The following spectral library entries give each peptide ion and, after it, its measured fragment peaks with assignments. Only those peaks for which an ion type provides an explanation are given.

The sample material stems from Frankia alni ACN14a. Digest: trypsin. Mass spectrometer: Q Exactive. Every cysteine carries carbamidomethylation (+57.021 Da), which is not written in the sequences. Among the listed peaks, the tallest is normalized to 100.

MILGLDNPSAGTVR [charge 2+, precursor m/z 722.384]
mz=217.137 int=100.00 a2; mz=687.378 int=62.89 y7; mz=1086.554 int=54.74 y11; mz=245.132 int=54.25 b2;
mz=916.449 int=42.85 y9; mz=801.421 int=42.31 y8; mz=1199.638 int=36.72 y12; mz=175.119 int=26.64 y1;
mz=503.295 int=23.38 y5; mz=432.258 int=17.33 y4; mz=104.053 int=13.46 imm M; mz=1029.531 int=12.81 y10;
mz=415.239 int=11.83 b4; mz=399.225 int=10.63 internal-LGLD; mz=284.196 int=9.12 internal-ILG; mz=171.113 int=8.81 internal-LG;
mz=590.326 int=8.17 y6; mz=201.124 int=8.16 internal-TV; mz=216.098 int=6.62 internal-SAG; mz=183.113 int=6.20 internal-TV-H2O;
mz=258.144 int=5.21 internal-GTV
How sure: very strong

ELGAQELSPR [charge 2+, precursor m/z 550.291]
mz=215.139 int=100.00 a2; mz=857.448 int=94.34 y8; mz=601.331 int=64.94 y5; mz=359.204 int=58.84 y3;
mz=729.389 int=50.78 y6; mz=472.288 int=50.39 y4; mz=86.097 int=39.92 imm L/I; mz=225.123 int=39.55 b2-H2O;
mz=272.172 int=36.79 y2; mz=101.071 int=23.05 imm Q; mz=712.364 int=21.24 y6-NH3; mz=129.066 int=20.85 internal-GA;
mz=356.193 int=20.61 y6-H2O²⁺; mz=353.181 int=19.21 b4-H2O; mz=282.145 int=18.55 b3-H2O; mz=175.119 int=14.31 y1;
mz=243.134 int=13.98 b2; mz=800.425 int=13.37 y7; mz=255.145 int=12.17 y2-NH3; mz=258.108 int=10.88 internal-QE;
mz=257.125 int=10.41 internal-GAQ; mz=610.281 int=10.33 b6-H2O; mz=300.155 int=8.92 b3; mz=481.242 int=8.18 b5-H2O;
mz=200.103 int=7.66 internal-AQ; mz=102.056 int=7.65 a1; mz=711.378 int=6.76 y6-H2O; mz=370.208 int=6.59 internal-LGAQ;
mz=371.193 int=6.04 b4; mz=84.045 int=6.03 imm E-H2O; mz=386.168 int=5.72 internal-GAQE; mz=583.319 int=5.69 y5-H2O;
mz=342.178 int=5.26 y3-NH3; mz=840.424 int=4.97 y8-NH3
How sure: very strong

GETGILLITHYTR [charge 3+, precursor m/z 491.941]
mz=677.337 int=100.00 y5; mz=159.077 int=96.09 a2; mz=790.421 int=88.48 y6; mz=644.374 int=78.08 y11²⁺;
mz=187.071 int=71.73 b2; mz=903.505 int=57.08 y7; mz=199.181 int=47.58 internal-IL-CO; mz=576.289 int=44.97 y4;
mz=508.798 int=44.46 y8²⁺; mz=227.175 int=41.43 internal-IL; mz=452.255 int=37.48 y7²⁺; mz=272.160 int=36.79 internal-TGI;
mz=175.119 int=32.40 y1; mz=439.230 int=31.52 y3; mz=339.172 int=29.20 y5²⁺; mz=1016.591 int=28.17 y8;
mz=395.715 int=27.51 y6²⁺; mz=284.197 int=25.54 internal-GIL; mz=288.648 int=23.18 y4²⁺; mz=143.118 int=23.06 internal-GI-CO;
mz=102.055 int=20.45 imm E; mz=110.072 int=19.73 imm H; mz=171.113 int=16.14 internal-GI; mz=385.246 int=15.83 internal-TGIL;
mz=593.850 int=10.88 y10²⁺; mz=276.166 int=9.59 y2; mz=327.129 int=8.60 b4-H2O; mz=215.139 int=7.95 internal-IT;
mz=288.119 int=7.26 b3; mz=254.151 int=7.23 internal-TGI-H2O; mz=553.299 int=6.78 b6-H2O; mz=397.281 int=6.70 internal-GILL;
mz=136.076 int=6.11 imm Y; mz=565.338 int=5.74 y9²⁺; mz=666.382 int=5.53 b7-H2O; mz=422.203 int=5.37 y3-NH3;
mz=443.252 int=5.10 y7-H2O²⁺; mz=340.260 int=4.76 internal-ILL
How sure: very strong

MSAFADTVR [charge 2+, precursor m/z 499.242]
mz=104.053 int=100.00 imm M; mz=561.298 int=52.25 y5; mz=779.405 int=46.07 y7; mz=866.438 int=42.70 y8;
mz=708.368 int=40.65 y6; mz=272.107 int=38.77 b3-H2O; mz=191.085 int=35.94 a2; mz=175.119 int=34.16 y1;
mz=375.234 int=32.06 y3; mz=219.080 int=24.46 b2; mz=201.069 int=24.10 b2-H2O; mz=120.081 int=21.47 imm F;
mz=490.262 int=20.10 y4; mz=72.082 int=16.93 imm V; mz=191.117 int=15.23 internal-AF-CO; mz=290.118 int=11.44 b3;
mz=159.077 int=7.15 internal-SA; mz=219.113 int=6.63 internal-AF; mz=354.690 int=6.32 y6²⁺; mz=131.082 int=6.27 internal-SA-CO;
mz=158.093 int=5.29 y1-NH3; mz=112.088 int=4.85 imm R-NH3
How sure: very strong

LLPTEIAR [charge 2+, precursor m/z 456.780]
mz=343.696 int=100.00 y6²⁺; mz=86.097 int=86.28 imm L/I; mz=199.181 int=79.05 a2; mz=686.384 int=75.24 y6;
mz=70.066 int=70.85 imm P; mz=589.332 int=57.23 y5; mz=488.283 int=35.33 y4; mz=175.119 int=16.82 y1;
mz=171.113 int=16.31 internal-PT-CO; mz=227.176 int=15.32 b2; mz=199.108 int=14.32 internal-PT; mz=359.240 int=13.35 y3;
mz=74.061 int=5.76 imm T; mz=310.141 int=4.35 internal-PTE-H2O; mz=246.157 int=4.20 y2; mz=328.151 int=3.90 internal-PTE;
mz=668.374 int=3.76 y6-H2O; mz=441.237 int=3.33 internal-LPTE; mz=571.324 int=3.17 y5-H2O; mz=181.097 int=3.09 internal-PT-H2O;
mz=334.690 int=2.89 y6-H2O²⁺; mz=229.130 int=1.24 y2-NH3; mz=158.093 int=1.15 y1-NH3; mz=84.045 int=1.11 imm E-H2O;
mz=185.129 int=1.01 internal-IA
How sure: very strong